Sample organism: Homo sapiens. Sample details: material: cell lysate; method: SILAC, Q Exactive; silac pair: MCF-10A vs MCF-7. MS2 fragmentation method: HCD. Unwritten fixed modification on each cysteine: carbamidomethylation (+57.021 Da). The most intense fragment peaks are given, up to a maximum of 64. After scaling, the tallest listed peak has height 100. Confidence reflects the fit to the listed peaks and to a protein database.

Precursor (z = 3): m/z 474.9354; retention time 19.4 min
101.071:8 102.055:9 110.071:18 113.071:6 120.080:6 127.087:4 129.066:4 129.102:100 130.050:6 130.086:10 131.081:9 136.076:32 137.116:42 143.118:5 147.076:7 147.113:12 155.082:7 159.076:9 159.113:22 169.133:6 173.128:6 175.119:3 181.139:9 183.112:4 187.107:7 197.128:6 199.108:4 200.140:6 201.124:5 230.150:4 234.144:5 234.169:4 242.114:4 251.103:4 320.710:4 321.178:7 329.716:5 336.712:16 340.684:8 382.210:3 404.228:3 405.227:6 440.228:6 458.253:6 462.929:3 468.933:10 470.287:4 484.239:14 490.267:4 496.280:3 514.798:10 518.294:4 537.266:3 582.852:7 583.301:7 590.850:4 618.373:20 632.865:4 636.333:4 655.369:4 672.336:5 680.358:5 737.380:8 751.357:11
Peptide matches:
1. GTTKKGIGPVYSSK (99%)
Modified residues: none; Elemental formula: C63H107N17O20; Calculated mass: 1421.7878 Da; Share of listed intensity explained: 41%; Protein's organism: Homo sapiens; Precursor neutral mass: 1421.784 Da; Stretches of unproven order: G1-T2, T3-K4, K5-I7, P9-V10
Ions assigned: {"147.113": "y1", "234.144": "y2", "321.178": "y3", "484.239": "y4", "680.358": "y6", "340.684": "y6^2+", "737.380": "y7", "518.294": "y10^2+", "632.865": "y12^2+", "159.076": "b2", "470.287": "b10^2+", "129.102": "y1-H2O", "130.086": "y1-NH3", "242.114": "b3-H2O", "131.081": "a2", "468.933": "precursor-H2O^3+", "136.076": "imm(Y)"}